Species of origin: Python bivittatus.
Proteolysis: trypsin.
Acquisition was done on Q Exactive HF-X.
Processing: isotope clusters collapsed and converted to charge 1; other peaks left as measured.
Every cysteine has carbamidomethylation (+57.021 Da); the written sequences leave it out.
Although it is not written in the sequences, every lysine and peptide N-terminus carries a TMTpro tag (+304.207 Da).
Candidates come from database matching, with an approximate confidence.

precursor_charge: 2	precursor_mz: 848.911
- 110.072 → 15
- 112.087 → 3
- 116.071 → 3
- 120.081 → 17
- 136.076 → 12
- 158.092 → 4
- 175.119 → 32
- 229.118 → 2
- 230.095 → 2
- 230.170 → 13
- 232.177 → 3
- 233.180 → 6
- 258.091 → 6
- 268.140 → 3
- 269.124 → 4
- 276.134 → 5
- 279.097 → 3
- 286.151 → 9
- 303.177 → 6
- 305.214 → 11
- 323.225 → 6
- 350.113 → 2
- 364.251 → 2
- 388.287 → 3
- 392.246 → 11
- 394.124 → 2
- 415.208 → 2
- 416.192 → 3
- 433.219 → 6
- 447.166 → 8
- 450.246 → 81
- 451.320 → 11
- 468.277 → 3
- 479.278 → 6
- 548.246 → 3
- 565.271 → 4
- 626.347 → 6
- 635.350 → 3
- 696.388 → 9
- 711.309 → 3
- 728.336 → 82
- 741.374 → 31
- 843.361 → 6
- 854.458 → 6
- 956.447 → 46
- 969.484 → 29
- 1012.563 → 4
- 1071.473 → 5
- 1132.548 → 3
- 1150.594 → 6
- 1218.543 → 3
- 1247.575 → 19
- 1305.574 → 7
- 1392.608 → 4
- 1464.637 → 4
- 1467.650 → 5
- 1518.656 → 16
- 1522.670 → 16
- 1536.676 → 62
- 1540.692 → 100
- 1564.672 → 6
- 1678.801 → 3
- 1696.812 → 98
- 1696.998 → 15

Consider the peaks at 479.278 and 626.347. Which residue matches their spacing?
The observed gap, 147.069, agrees with the residue mass of phenylalanine (F), 147.068.

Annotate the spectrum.
- 112.087: imm. R-NH3
- 120.081: imm. F
- 136.076: imm. Y
- 158.092: y1-NH3
- 175.119: y1
- 229.118: int(DL)
- 276.134: int(FQ)
- 279.097: int(DY)
- 286.151: y2-NH3
- 303.177: y2
- 305.214: whole tag
- 364.251: a1
- 392.246: b1
- 394.124: int(DYD)
- 433.219: y3-NH3
- 450.246: y3
- 479.278: b2
- 548.246: y4-NH3
- 565.271: y4
- 626.347: b3
- 711.309: y5-NH3
- 728.336: y5
- 741.374: b4
- 843.361: y6
- 854.458: b5
- 956.447: y7
- 969.484: b6
- 1071.473: y8
- 1132.548: b7
- 1218.543: y9
- 1247.575: b8
- 1305.574: y10
- 1696.812: parent

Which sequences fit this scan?
* SSFDLDYDFQR - 99%